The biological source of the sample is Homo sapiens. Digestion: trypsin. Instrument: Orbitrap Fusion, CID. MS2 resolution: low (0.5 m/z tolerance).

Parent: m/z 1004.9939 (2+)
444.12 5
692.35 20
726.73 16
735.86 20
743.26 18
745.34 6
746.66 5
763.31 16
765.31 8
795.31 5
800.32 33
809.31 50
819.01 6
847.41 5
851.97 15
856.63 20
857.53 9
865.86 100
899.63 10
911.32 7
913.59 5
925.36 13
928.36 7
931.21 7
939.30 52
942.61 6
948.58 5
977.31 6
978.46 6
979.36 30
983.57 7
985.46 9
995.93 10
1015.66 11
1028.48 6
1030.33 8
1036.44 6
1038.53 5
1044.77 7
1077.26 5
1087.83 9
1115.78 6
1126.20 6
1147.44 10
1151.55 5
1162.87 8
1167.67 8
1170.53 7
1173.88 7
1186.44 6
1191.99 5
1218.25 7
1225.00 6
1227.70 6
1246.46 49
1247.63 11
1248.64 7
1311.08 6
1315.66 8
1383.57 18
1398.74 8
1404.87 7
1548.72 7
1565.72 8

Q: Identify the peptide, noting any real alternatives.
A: (+229.16)-VDQC(+57.02)SC(+57.02)PAVHSFIFI [99%]

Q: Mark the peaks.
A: y6 763.31, y9 1030.33, y13 1565.72, b2 444.12, b6 979.36, b8 1147.44, b9 1246.46, b10 1383.57, b10(2+) 692.35, b11(2+) 735.86, b12(2+) 809.31, b13(2+) 865.86, b14(2+) 939.30, y6-18 745.34, y13-17 1548.72, b12-18(2+) 800.32, parent-18(2+) 995.93, b9 iso1 1247.63